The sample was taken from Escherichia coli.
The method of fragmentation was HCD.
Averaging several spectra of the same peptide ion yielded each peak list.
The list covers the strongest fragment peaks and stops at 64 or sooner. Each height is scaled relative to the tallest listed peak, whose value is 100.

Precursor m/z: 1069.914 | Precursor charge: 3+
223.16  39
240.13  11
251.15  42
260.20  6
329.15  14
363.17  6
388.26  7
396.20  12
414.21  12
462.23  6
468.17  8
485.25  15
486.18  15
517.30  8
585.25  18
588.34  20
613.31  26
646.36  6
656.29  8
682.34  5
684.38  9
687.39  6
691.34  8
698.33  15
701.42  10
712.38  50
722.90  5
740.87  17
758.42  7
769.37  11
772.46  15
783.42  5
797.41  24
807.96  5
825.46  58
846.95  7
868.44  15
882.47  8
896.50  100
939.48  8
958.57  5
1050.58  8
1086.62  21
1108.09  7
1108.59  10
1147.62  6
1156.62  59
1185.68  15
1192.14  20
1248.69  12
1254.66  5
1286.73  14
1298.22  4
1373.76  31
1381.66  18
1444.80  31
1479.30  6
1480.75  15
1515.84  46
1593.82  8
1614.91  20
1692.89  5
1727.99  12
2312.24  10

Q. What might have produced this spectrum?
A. HIYAQVIAPNGSEVLVAASTVEK(cm)AIAEQLK (99%)

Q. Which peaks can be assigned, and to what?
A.
223.16 a2
251.15 b2
260.20 y2
329.15 internal-AEQ
363.17 internal-YAQ
388.26 y3
396.20 b3-H2O
414.21 b3
462.23 internal-YAQV
485.25 b4
517.30 y4
588.34 y5
613.31 b5
682.34 b13-NH3++
684.38 a6
701.42 y6
712.38 b6
772.46 y7
825.46 b7
896.50 b8
1108.09 y21++
1108.59 y21++ isotope
1156.62 y22++
1192.14 y23++
1248.69 y24++
1298.22 y25++
1479.30 y28++
2312.24 y22

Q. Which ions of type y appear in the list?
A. y2, y3, y4, y5, y6, y7, y21, y22, y23, y24, y25 and y28.

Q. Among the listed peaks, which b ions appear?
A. b2, b3, b4, b5, b6, b7 and b8.

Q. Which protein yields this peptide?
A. Large ribosomal subunit protein uL18 (rplR, P0C018), residues 34 to 63.